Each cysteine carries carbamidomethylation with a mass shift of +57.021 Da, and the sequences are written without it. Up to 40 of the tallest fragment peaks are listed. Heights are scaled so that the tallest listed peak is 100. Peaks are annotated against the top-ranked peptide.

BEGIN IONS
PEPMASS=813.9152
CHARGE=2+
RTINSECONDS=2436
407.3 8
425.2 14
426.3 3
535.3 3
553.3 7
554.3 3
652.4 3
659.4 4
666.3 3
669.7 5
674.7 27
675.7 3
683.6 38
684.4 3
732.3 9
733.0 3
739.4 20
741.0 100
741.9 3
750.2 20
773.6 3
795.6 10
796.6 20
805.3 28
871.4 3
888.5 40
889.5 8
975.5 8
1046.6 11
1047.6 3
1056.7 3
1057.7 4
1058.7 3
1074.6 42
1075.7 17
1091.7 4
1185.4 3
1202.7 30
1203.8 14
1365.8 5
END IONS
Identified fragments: {"y3": 425.2, "y4": 553.3, "y5": 652.4, "y6": 739.4, "b5": 659.4, "b6": 773.6, "b7": 888.5, "b8": 975.5, "b9": 1074.6, "b10": 1202.7, "b11": 1365.8, "b11 2+": 683.6, "b12 2+": 741.0, "y3-H2O": 407.3, "y4-H2O": 535.3, "b7-NH3": 871.4, "b9-H2O": 1056.7, "b9-NH3": 1057.7, "a9": 1046.6, "precursor-H2O 2+": 805.3, "y3 13C": 426.3, "y4 13C": 554.3, "b7 13C": 889.5, "b9-NH3 13C": 1058.7, "b9 13C": 1075.7, "b10 13C": 1203.8}
Potential peptides:
- RLFNQNDSVKYDK (0.99)
Modifications: none
Chemical formula: C71H111N21O23
Theoretical neutral mass: 1625.8162 Da
Intensity explained: 78%
Bonds covered: 8 of 12
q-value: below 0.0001
Source protein: 5-methyltetrahydropteroyltriglutamate--homocysteine methyltransferase (metE, A6QE38)
Observed mass: 1625.816 Da
Stretches of unproven order: R1-Q5

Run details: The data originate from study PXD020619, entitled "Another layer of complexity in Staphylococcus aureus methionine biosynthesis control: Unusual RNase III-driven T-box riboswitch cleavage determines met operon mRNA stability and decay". The sample was taken from Staphylococcus aureus subsp. aureus str. Newman. The proteins were cleaved with trypsin. The technique used to fragment the peptides was CID. MS2 resolution: low (0.5 m/z tolerance).